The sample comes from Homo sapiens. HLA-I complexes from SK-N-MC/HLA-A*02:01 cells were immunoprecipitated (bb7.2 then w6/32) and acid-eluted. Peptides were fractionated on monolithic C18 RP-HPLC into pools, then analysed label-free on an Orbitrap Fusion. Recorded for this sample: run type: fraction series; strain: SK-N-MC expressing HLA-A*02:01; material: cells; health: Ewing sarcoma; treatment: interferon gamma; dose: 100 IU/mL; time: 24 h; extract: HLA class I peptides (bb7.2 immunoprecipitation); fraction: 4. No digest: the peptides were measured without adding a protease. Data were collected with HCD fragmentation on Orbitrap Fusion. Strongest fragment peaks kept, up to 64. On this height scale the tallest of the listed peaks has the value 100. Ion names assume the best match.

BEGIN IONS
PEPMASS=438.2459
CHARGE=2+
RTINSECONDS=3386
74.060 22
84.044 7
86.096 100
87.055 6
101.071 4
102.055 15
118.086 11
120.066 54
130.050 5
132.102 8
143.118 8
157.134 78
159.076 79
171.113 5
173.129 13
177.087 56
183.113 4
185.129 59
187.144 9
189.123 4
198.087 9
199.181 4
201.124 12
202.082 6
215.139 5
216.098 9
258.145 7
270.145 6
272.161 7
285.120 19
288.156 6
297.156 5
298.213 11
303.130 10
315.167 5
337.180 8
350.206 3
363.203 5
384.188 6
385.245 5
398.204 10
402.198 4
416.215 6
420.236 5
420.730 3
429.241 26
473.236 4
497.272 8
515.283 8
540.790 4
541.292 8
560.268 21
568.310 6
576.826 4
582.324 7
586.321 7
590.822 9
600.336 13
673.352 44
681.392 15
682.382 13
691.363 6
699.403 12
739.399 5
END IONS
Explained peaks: 74.06 -> Imm-T; 86.10 -> Imm-L/I; 87.06 -> Imm-N; 102.06 -> y1-H2O; 120.07 -> y1; 157.13 -> a2; 159.08 -> y2-H2O; 173.13 -> int(LS-CO); 177.09 -> y2; 183.11 -> int(LS-H2O); 185.13 -> b2; 198.09 -> int(NT-H2O); 201.12 -> int(LS); 202.08 -> int(SN); 216.10 -> int(NT); 258.15 -> y3-H2O; 285.12 -> int(SNT-H2O); 297.16 -> int(LSN-H2O); 298.21 -> b3; 303.13 -> int(SNT); 315.17 -> int(LSN); 385.25 -> b4; 402.20 -> int(SNTV); 416.22 -> int(LSNT); 429.24 -> prec-H2O^2; 473.24 -> y5-H2O; 560.27 -> y6-H2O; 582.32 -> b6-H2O; 600.34 -> b6; 673.35 -> y7-H2O; 681.39 -> b7-H2O; 682.38 -> b7-NH3; 691.36 -> y7; 699.40 -> b7; 739.40 -> b8-NH3
Proposed peptide: ALLSNTVGT
Confidence in the match: 0.98
Competing matches: none
Chemical formula: C37H66N10O14; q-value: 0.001; Protein match: Calcium/calmodulin-dependent protein kinase kinase 2 (CAMKK2, Q96RR4); Location: 342-350; Organism: Homo sapiens; Order taken from the database: A1-L2, N5-T6